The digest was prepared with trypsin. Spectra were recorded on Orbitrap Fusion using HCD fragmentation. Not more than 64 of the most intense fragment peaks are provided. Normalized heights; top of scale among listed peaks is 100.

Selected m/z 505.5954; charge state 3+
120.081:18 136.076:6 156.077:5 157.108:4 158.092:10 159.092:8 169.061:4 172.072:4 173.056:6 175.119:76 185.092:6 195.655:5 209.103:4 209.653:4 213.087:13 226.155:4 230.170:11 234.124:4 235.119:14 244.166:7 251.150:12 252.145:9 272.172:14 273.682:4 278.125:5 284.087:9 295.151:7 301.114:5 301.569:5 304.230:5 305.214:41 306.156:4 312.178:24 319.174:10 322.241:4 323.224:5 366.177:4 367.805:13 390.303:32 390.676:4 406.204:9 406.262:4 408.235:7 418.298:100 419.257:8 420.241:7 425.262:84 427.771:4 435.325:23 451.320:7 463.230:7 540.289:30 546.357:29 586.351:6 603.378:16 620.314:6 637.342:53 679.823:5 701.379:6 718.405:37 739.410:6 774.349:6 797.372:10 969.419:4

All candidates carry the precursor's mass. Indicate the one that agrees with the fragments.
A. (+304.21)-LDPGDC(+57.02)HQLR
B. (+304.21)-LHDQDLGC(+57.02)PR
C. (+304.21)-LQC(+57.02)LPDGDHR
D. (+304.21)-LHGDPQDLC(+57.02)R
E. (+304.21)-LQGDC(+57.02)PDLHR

E, peptide (+304.21)-LQGDC(+57.02)PDLHR. The number of matched b and y ions is 2 for A, 3 for B, 5 for C, 2 for D and 12 for E.

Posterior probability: 0.99
Peak annotations:
418.298,b1
425.262,y3
175.119,y1
637.342,y5
305.214,cleaved tag
718.405,b4
390.303,a1
540.289,y4
546.357,b2
312.178,y2
603.378,b3
213.087,int PD
251.150,int LH
319.174,y5^2
797.372,y6
158.092,y1-NH3
463.230,int PDLH
295.151,y2-NH3
408.235,y3-NH3
185.092,int PD-CO
620.314,y5-NH3
701.379,b4-NH3
173.056,int GD
586.351,b3-NH3
301.114,int QGD
390.676,y6-NH3^2
366.177,int DLH
969.419,y8
157.108,y1-H2O